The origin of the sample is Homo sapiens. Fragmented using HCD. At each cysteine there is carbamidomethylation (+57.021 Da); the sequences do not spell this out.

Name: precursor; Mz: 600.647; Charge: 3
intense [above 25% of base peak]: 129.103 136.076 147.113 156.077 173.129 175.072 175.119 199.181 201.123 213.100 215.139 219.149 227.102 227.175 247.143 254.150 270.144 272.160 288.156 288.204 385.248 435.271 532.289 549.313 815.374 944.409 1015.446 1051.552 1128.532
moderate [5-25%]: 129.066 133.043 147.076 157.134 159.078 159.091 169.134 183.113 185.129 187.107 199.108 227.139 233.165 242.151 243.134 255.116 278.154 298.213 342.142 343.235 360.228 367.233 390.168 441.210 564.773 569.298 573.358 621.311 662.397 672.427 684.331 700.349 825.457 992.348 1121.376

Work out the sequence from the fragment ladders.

The neutral mass of the precursor (m/z 600.647, 3+) is 1798.919 Da.

y ladder as read from the C-terminus, with water plus a proton (19.018) as the base:
y1 156.077: +137.059 = H
y2 213.100: +57.023 = G
y3 342.142: +129.042 = E
y4 441.210: +99.068 = V
y5 569.298: +128.088 = K
y6 684.331: +115.033 = D
y7 815.374: +131.043 = M
y8 944.409: +129.035 = E
y9 1015.446: +71.037 = A
y10 1128.532: +113.086 = L/I
From the final y ion to the whole peptide (MH+): 671.39 = residues not identified by this step

b series, N-terminal residue first, counted from a proton (1.007):
b2 175.072: +174.065 = perhaps S + S
b3 288.156: +113.084 = L/I

From b 288.156, y 1128.532 and the neutral mass: 384.25 = residues not identified by this step

So far the sequence reads [174.065 Da]L[384.25 Da]LAEMDKVEGH, with masses in place of the unread parts. L is written for L/I.

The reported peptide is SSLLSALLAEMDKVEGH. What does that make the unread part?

- SS: calculated 174.064, observed 174.065
- LSAL: calculated 384.237, observed 384.25
Calculated mass 1798.913 Da; observed 1798.919 Da.

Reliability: firm, 99%
Fragment ions: 156.08: y1 | 213.10: y2 | 342.14: y3 | 441.21: y4 | 569.30: y5 | 684.33: y6 | 815.37: y7 | 944.41: y8 | 1015.45: y9 | 1128.53: y10 | 564.77: y10^2 | 621.31: y11^2 | 700.35: y13^2 | 175.07: b2 | 288.16: b3 | 270.14: b3-H2O | 147.08: a2 | 254.15: internal-LSA-H2O | 272.16: internal-LSA | 298.21: internal-ALL | 385.25: internal-LLSA